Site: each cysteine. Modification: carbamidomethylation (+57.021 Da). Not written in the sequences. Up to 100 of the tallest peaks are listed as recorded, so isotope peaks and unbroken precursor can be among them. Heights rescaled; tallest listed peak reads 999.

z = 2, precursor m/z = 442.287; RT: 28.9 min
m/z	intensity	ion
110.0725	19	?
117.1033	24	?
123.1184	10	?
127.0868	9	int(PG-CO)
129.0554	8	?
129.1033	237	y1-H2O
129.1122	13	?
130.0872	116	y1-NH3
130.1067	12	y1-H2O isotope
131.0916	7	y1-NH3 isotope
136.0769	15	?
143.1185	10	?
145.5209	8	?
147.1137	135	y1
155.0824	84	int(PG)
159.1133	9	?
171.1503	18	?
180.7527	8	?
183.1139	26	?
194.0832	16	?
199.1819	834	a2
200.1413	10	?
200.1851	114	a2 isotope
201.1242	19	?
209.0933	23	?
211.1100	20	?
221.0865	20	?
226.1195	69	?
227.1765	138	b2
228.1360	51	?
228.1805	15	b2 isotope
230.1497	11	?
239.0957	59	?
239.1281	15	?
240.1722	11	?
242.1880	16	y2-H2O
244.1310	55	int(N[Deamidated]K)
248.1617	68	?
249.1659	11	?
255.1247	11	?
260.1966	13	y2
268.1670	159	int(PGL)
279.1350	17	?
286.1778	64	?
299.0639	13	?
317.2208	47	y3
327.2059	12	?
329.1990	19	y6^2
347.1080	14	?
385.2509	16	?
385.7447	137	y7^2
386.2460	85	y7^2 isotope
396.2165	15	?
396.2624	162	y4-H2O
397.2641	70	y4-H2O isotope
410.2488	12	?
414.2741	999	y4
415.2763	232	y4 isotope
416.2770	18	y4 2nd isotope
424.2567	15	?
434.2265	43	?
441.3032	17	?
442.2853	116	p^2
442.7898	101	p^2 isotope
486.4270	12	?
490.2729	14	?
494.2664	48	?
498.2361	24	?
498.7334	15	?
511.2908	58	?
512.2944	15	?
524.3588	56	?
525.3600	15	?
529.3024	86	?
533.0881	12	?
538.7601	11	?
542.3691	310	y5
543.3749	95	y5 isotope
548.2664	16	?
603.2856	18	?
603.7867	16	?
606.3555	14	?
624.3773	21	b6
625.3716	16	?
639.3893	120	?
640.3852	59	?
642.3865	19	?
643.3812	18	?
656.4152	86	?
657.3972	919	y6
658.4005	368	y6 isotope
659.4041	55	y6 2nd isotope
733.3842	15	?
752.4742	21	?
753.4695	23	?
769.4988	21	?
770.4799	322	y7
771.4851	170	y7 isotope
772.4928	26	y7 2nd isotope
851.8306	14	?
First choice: LLN[Deamidated]KPGLK (possible, 50%); ILN[Deamidated]KPGLK (possible, 50%)

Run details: The sample analysed here came from Homo sapiens. Enzyme used for proteolysis: trypsin. Peptides were fragmented with HCD.